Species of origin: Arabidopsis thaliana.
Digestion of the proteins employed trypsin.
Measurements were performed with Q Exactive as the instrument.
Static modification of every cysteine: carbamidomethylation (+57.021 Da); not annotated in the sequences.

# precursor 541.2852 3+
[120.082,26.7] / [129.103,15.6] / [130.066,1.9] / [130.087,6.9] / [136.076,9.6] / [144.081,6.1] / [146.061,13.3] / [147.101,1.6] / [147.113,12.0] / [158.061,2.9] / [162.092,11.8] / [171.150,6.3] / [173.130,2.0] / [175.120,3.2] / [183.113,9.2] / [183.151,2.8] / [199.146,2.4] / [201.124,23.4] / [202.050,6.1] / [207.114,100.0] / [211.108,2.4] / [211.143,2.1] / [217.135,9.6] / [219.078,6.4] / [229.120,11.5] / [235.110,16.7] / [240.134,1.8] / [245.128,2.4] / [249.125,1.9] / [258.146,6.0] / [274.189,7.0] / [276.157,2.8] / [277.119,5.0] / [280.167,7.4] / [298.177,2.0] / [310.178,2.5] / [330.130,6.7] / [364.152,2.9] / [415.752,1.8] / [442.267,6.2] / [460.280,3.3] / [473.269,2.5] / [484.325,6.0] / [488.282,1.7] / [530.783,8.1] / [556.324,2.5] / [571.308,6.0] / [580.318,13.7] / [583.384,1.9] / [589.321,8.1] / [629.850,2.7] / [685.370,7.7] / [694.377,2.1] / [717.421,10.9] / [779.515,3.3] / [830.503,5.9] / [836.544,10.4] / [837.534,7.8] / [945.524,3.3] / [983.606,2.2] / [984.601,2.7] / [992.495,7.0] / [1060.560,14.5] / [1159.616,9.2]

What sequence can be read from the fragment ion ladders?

The precursor at m/z 541.2852 with charge 3+ has a neutral mass of 1620.834 Da.

From a start of water plus a proton (19.018), the y ions read from the C-terminal end:
y1 147.113: +128.095 = K
y2 276.157: +129.044 = E
y4 460.280: +184.123 = a gap that fits A + L/I (order open)
y5 589.321: +129.041 = E
y6 717.421: +128.100 = K
y7 830.503: +113.082 = L/I
y8 945.524: +115.021 = D
y9 1060.560: +115.036 = D
y10 1159.616: +99.056 = V
Remainder from the last y ion to MH+: 462.23 = an unassigned stretch

b ions read from the N-terminal end; the starting point is a proton (1.007):
b2 235.110: +234.103 = a gap that fits A + Y, or F + S, or H + P (order open)
b3 364.152: +129.042 = E

Across the two ladders, b 364.152 to the complement of y 1159.616: 99.08 = V

Sequence with mass gaps: [gap 234.103]EVVDDLKE[gap 184.123]EK. L is written for L/I.

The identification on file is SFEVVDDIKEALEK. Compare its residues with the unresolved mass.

234.103 Da is SF, whose residues add up to 234.100.
184.123 Da is AL, whose residues add up to 184.121.
Peptide mass: 1620.825 Da (calculated).

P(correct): 99%
Annotation: 147.113: y1+; 276.157: y2+; 460.280: y4+; 589.321: y5+; 717.421: y6+; 830.503: y7+; 415.752: y7++; 945.524: y8+; 473.269: y8++; 1060.560: y9+; 530.783: y9++; 1159.616: y10+; 580.318: y10++; 629.850: y11++; 694.377: y12++; 235.110: b2+; 364.152: b3+; 129.103: y1-H2O+; 130.087: y1-NH3+; 258.146: y2-H2O+; 130.066: y2-NH3++; 442.267: y4-H2O+; 571.308: y5-H2O+; 685.370: y12-H2O++; 207.114: a2+; 171.150: internal-VV-CO; 199.146: internal-VV; 201.124: internal-EV-CO; 211.108: internal-EV-H2O; 229.120: internal-EV; 249.125: internal-FE-CO; 277.119: internal-FE; 330.130: internal-VDD; 120.082: imm(F)